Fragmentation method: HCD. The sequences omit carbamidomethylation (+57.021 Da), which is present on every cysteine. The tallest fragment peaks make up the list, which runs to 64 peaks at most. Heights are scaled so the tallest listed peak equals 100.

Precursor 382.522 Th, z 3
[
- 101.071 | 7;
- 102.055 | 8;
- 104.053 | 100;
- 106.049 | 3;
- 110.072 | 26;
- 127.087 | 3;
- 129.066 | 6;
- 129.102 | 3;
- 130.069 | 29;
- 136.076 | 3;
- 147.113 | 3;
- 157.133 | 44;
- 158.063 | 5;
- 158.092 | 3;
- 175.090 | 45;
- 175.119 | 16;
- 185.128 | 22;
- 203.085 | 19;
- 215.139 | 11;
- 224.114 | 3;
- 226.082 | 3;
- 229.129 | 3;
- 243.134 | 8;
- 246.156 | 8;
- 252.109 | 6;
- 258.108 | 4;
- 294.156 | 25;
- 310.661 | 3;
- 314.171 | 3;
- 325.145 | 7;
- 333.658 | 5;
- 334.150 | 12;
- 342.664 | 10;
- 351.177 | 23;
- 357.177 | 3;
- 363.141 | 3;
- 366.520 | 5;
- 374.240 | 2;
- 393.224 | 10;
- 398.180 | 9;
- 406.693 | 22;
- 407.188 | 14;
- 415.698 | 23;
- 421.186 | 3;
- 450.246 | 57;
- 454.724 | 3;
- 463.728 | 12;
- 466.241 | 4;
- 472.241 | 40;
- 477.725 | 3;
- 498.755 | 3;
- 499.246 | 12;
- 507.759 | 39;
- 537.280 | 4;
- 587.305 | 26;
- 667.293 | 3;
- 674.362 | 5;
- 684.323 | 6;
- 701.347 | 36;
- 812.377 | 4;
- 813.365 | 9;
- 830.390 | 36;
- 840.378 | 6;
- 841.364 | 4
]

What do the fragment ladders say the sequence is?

Precursor at m/z 382.522 and 3+, hence neutral mass 1144.544 Da.

y ladder, read from the C-terminal end, beginning with water plus a proton (19.018):
y1 175.119: +156.101 = R
y2 246.156: +71.037 = A
y3 393.224: +147.068 = F
y4 450.246: +57.022 = G
y5 587.305: +137.059 = H
y6 701.347: +114.042 = N
y7 830.390: +129.043 = E
Last y ion to whole peptide (MH+): 315.16 = an unassigned stretch

From these steps alone: <315.16>ENHGFAR.

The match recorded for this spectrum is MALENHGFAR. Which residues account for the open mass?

MAL accounts for the 315.16 gap (calc. 315.162).
The whole peptide comes to 1144.545 Da, against 1144.544 measured.

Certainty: 99%
Peak identities:
* 175.119 = y1
* 246.156 = y2
* 393.224 = y3
* 450.246 = y4
* 587.305 = y5
* 294.156 = y5 2+
* 701.347 = y6
* 351.177 = y6 2+
* 830.390 = y7
* 415.698 = y7 2+
* 472.241 = y8 2+
* 507.759 = y9 2+
* 203.085 = b2
* 158.092 = y1-NH3
* 229.129 = y2-NH3
* 684.323 = y6-NH3
* 342.664 = y6-NH3 2+
* 812.377 = y7-H2O
* 813.365 = y7-NH3
* 406.693 = y7-H2O 2+
* 407.188 = y7-NH3 2+
* 463.728 = y8-NH3 2+
* 498.755 = y9-H2O 2+
* 499.246 = y9-NH3 2+
* 175.090 = a2
* 157.133 = int AL-CO
* 185.128 = int AL
* 215.139 = int LE-CO
* 224.114 = int NH-CO
* 243.134 = int LE
* 252.109 = int NH
* 314.171 = int ALE
* 357.177 = int LEN
* 102.055 = E immonium
* 104.053 = M immonium
* 110.072 = H immonium